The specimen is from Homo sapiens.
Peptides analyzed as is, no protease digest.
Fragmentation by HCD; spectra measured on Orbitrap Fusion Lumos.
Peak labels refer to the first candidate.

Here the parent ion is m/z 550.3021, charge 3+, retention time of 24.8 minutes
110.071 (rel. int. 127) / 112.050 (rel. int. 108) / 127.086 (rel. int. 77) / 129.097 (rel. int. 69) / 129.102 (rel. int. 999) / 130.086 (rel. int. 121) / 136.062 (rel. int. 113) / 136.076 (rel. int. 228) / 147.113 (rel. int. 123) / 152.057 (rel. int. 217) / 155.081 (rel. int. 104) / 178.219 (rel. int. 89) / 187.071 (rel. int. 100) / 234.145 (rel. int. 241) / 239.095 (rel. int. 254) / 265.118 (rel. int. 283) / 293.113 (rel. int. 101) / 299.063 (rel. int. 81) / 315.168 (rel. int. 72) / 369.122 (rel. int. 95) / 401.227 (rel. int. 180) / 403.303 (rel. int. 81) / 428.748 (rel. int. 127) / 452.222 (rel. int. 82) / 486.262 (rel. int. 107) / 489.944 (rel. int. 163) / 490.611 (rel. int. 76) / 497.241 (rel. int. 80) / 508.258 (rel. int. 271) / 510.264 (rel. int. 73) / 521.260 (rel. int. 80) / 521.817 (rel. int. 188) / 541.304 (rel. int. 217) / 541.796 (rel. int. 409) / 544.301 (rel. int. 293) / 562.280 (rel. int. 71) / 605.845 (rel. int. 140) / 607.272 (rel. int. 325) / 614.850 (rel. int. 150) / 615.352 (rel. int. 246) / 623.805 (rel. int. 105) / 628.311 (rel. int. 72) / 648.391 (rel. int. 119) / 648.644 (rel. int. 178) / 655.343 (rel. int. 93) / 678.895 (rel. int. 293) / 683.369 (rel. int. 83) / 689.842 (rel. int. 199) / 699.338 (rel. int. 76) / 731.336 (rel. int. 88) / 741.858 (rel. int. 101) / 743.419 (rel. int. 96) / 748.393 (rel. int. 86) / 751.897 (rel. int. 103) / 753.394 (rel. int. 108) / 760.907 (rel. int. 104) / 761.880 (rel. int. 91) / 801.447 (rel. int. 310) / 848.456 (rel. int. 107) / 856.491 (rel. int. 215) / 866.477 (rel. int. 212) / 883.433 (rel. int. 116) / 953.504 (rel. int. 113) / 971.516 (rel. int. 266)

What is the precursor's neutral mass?
In daltons, 1647.884, from (m/z − 1.00728) × 3.

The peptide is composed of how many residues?
Its length is 14 residues.

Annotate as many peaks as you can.
147.113 y1+ +K, 403.303 y3+ +KK, 801.447 y7+, 401.227 y7++, 521.817 y9++ +IK, 614.850 y11++ +AD, 678.895 y12++ +K, 743.419 y13++ +E, 293.113 b2+ +YE, 607.272 b5+ +KAD, 848.456 b7+ +IK, 623.805 b11++, 751.897 b13++ +KK, 129.102 y1-H2O+, 130.086 y1-NH3+, 605.845 y11-H2O++, 265.118 a2+, 544.301 precursor-H2O+++, 315.168 internal KAD, 136.076 Y immonium

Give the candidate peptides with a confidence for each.
YEKADIKGPEDKKK
Confidence: 0.99

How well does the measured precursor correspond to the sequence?
The calculated value is m/z 550.3017, and the resulting error is +0.8 ppm.

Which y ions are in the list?
y1, y3, y7, y9, y11, y12 and y13.

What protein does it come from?
ATP synthase F(1) complex subunit gamma, mitochondrial (ATP5F1C, P36542), residues 77 to 90.

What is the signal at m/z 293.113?
That's b2+ at m/z 293.113, in other words the first 2 residues (YE), charge 1+.